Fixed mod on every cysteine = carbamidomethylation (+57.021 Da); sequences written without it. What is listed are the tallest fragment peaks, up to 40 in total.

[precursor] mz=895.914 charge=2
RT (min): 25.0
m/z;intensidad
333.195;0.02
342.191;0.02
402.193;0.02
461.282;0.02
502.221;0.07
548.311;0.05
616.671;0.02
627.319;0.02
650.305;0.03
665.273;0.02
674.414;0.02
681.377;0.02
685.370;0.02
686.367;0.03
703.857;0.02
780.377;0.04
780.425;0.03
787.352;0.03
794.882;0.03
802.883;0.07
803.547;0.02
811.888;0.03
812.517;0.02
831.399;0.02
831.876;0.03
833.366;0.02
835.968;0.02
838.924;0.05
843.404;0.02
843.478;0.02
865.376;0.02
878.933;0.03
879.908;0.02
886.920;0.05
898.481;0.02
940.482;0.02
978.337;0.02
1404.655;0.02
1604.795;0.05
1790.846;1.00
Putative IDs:
#1 DASIDFEDVNHSKDAK, very likely, 90%
Chemical formula: C75H115N21O30; Matched intensity: 65%; Cleavages seen: 8 of 15; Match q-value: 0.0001; Neutral mass: 1789.813 Da
Labelled peaks: 461.282 [y4], 502.221 [b5], 548.311 [y5], 685.370 [y6], 787.352 [b14(2+)], 802.883 [y14(2+)], 886.920 [p-H2O(2+)], 898.481 [y8], 1404.655 [y12], 1790.846 [p]

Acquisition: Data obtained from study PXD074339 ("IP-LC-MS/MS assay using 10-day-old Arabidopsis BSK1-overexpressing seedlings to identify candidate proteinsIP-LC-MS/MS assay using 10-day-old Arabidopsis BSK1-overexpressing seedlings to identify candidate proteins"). The sample material stems from Arabidopsis thaliana. Experimental condition: material: seedlings; time: 10 days; extract: anti-GFP immunoprecipitation. Digest: trypsin. Precursors were fragmented using CID; instrument: timsTOF Pro.